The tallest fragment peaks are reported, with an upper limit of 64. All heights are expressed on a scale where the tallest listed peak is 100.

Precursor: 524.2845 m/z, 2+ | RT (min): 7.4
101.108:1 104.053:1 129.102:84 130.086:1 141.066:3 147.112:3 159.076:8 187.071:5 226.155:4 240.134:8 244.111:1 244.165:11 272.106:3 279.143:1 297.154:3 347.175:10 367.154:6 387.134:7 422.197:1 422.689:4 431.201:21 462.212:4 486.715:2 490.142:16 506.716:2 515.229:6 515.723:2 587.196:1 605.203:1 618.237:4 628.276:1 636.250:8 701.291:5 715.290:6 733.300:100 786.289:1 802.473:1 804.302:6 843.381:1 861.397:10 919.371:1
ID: MNKQQLASK (0.90)
Mods: none; Chemical formula: C43H78N14O14S; Calculated mass: 1046.5543 Da; Share of listed intensity explained: 25%; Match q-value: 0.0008; From protein: site-specific DNA-methyltransferase (adenine-specific) (Amuc_1915, B2UNL2); Protein positions: 1-9; Observed mass: 1046.554 Da
What each peak is: 129.102 = y1-18; 147.112 = y1; 104.053 = imm M; 802.473 = y7; 130.086 = y1-17; 101.108 = imm K

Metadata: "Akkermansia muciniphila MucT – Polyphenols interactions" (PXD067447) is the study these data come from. Material from Akkermansia muciniphila ATCC BAA-835 was analysed. Experimental condition: strain: MucT (ATCC BAA-835); material: cells; medium: basal medium; treatment: vehicle control; time: 21 h. Digestion enzyme: trypsin. Fragmentation: HCD; instrument: Orbitrap Exploris 480.